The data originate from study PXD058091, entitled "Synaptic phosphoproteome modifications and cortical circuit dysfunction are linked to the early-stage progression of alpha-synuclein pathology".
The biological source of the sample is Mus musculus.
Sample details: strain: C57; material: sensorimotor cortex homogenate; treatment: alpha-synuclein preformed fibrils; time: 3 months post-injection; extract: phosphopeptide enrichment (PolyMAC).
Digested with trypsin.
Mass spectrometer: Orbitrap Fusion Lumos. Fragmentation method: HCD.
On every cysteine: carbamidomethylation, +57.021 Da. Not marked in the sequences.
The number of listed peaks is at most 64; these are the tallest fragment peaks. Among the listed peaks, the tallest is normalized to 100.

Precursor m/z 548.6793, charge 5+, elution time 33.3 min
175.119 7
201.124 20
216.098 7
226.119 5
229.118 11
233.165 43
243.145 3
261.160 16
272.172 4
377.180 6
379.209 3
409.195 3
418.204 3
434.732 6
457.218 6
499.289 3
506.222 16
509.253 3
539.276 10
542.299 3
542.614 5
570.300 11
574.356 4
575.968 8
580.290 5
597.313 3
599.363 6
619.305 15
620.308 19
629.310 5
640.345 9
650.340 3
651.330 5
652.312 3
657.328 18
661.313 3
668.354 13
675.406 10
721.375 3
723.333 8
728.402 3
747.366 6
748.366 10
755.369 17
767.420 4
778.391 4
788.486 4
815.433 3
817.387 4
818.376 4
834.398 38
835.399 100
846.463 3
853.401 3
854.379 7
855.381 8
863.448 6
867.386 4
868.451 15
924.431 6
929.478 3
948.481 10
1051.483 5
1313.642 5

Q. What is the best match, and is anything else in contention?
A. {"QIHFAAVSCGLNKPGTENSEAQKPR": "99%"}

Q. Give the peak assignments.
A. 175.119 y(1) +R | 272.172 y(2) +P | 599.363 y(5) +AQK | 728.402 y(6) +E | 815.433 y(7) +S | 929.478 y(8) +N | 580.290 y(10)^2 +TE | 1313.642 y(12) +PG | 657.328 y(12)^2 | 721.375 y(13)^2 +K | 778.391 y(14)^2 +N | 863.448 y(16)^2 +GL | 575.968 y(16)^3 | 629.310 y(17)^3 +C | 379.209 b(3) +QIH | 597.313 b(5) +FA | 668.354 b(6) +A | 767.420 b(7) +V | 509.253 b(4)-17 | 650.340 b(6)-18 | 651.330 b(6)-17
Probably co-isolated: FLSQIESDR [z=2] - 261.160 b(2) | 377.180 y(3) | 506.222 y(4) | 619.305 y(5) | 747.366 y(6) | 834.398 y(7)